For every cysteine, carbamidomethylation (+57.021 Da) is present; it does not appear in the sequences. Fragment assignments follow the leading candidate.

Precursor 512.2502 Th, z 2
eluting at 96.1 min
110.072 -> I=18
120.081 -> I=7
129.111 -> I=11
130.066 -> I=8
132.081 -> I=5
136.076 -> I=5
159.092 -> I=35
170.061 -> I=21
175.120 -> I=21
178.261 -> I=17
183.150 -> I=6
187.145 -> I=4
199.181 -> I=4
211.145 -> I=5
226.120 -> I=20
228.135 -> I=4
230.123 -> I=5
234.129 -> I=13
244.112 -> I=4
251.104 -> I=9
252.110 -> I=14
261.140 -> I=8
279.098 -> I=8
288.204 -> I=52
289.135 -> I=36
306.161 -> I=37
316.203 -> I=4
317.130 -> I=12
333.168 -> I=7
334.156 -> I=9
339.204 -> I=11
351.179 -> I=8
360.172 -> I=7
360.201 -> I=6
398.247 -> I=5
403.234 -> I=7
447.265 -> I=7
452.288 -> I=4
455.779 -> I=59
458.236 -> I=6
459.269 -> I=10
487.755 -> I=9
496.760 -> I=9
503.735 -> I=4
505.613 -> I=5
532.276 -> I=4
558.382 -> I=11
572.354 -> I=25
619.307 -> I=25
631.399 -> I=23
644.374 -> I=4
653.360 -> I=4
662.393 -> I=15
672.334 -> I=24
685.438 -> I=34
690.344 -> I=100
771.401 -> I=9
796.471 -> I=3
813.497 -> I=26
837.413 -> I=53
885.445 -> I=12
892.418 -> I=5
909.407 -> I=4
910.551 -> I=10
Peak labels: 175.120 is y1 +R, 288.204 is y2 +L, 403.234 is y3 +D, 532.276 is y4 +E, 619.307 is y5 +S, 690.344 is y6 +A, 837.413 is y7 +F, 334.156 is b2 +WF, 672.334 is y6-H2O, 306.161 is a2, 503.735 is prec-NH3++, 120.081 is imm. F, 159.092 is imm. W
Sequence: WFASEDLR 0.99
Modifications: none | Error: +3.6 ppm | Bond coverage: 7 of 7 | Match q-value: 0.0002 | Source protein: Dihydroxy-acid dehydratase protein (ilvDc, Q2K192) | Position in protein: 17-24 | Taxon: Rhizobium etli | Observed mass: 1022.486 Da

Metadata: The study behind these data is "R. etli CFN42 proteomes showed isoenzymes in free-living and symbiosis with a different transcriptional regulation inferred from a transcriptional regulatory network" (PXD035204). The biological source of the sample is Rhizobium etli CFN 42. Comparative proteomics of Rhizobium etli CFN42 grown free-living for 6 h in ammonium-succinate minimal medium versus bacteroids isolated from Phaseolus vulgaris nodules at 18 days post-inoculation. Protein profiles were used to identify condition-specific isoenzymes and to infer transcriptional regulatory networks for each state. Experimental condition: strain: CFN42; material: bacteroids from root nodules; setting: symbiosis with Phaseolus vulgaris; time: 18 days post-inoculation. Digestion: trypsin. Run on LTQ, fragmented with HCD.